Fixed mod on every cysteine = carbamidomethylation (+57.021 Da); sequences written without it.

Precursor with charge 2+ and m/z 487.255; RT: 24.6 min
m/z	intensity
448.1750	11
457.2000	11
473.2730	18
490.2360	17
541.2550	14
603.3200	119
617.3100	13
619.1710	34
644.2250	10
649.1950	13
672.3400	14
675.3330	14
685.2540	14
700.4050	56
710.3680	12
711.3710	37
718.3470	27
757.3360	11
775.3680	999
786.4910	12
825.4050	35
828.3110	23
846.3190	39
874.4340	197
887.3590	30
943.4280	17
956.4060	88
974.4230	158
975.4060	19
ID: VVGDLWER (confident)
Chemical formula: C44H68N12O13; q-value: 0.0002; Species: Periconia digitata; Precursor neutral mass: 972.495 Da; Residues whose order the peaks leave open: W6-R8
Peak identities:
448.1750	11	n/a
457.2000	11	n/a
473.2730	18	n/a
490.2360	17	y(3)
541.2550	14	n/a
603.3200	119	y(4)
617.3100	13	n/a
619.1710	34	n/a
644.2250	10	n/a
649.1950	13	n/a
672.3400	14	n/a
675.3330	14	n/a
685.2540	14	n/a
700.4050	56	n/a
710.3680	12	n/a
711.3710	37	n/a
718.3470	27	y(5)
757.3360	11	n/a
775.3680	999	y(6)
786.4910	12	n/a
825.4050	35	n/a
828.3110	23	n/a
846.3190	39	n/a
874.4340	197	y(7)
887.3590	30	n/a
943.4280	17	n/a
956.4060	88	n/a
974.4230	158	n/a
975.4060	19	n/a

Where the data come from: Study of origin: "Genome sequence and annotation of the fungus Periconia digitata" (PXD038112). Derived from Periconia digitata. The sample: strain: Y3 (CNCM I-4278); material: mycelium. Enzyme used for proteolysis: trypsin. The mass spectrometer was timsTOF Pro.